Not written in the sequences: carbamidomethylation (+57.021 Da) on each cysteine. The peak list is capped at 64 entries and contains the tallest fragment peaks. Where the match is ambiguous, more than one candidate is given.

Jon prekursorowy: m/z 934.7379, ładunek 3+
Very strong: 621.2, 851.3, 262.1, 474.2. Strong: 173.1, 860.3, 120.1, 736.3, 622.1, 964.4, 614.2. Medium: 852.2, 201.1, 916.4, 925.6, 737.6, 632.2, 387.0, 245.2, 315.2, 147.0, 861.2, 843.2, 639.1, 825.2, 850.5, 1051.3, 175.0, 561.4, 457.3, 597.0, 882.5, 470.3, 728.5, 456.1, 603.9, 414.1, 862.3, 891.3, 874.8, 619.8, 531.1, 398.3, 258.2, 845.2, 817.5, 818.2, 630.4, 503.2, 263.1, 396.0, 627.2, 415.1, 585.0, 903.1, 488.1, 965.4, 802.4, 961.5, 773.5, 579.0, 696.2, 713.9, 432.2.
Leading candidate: TVNSETPCETENEFLSLDDFPDSR
ID confidence: 99%
Chemical formula: C117H176N30O48S
Intensity explained: 52%
Bond coverage: 12 of 23
Protein match: Condensin-2 complex subunit H2 (Ncaph2, Q8BSP2)
Position in protein: 105-128
Measured neutral mass: 2801.192 Da
Fragment matches: 621.2 y5, 851.3 y7, 262.1 y2, 474.2 y4, 173.1 a2, 120.1 F immonium, 736.3 y6, 622.1 y5+i, 964.4 y8, 614.2 b6-H2O, 852.2 y7+i, 201.1 b2, 632.2 b6, 315.2 b3, 1051.3 y9, 175.0 y1, 531.1 b5, 503.2 a5, 965.4 y8+i

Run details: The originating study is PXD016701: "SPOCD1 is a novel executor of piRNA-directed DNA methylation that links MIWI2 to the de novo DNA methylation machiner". Species of origin: Mus musculus. The study asks how the piRNA-guided protein MIWI2 directs de novo DNA methylation of young transposable elements in male foetal germ cells. Anti-HA affinity purifications from foetal testes of mice carrying HA-tagged SPOCD1 were compared with the same purification from wild-type testes to find SPOCD1-associated proteins, with lysates treated with benzonase. Recorded for this sample: material: foetal testis; time: embryonic day 16.5; genotype: Spocd1 HA-tagged (Spocd1HA/+); treatment: benzonase; extract: anti-HA immunoprecipitation. Protease for the digest: trypsin. Fragmentation: HCD; instrument: Orbitrap Fusion Lumos. The fragment scans are low resolution (about ±0.5 m/z).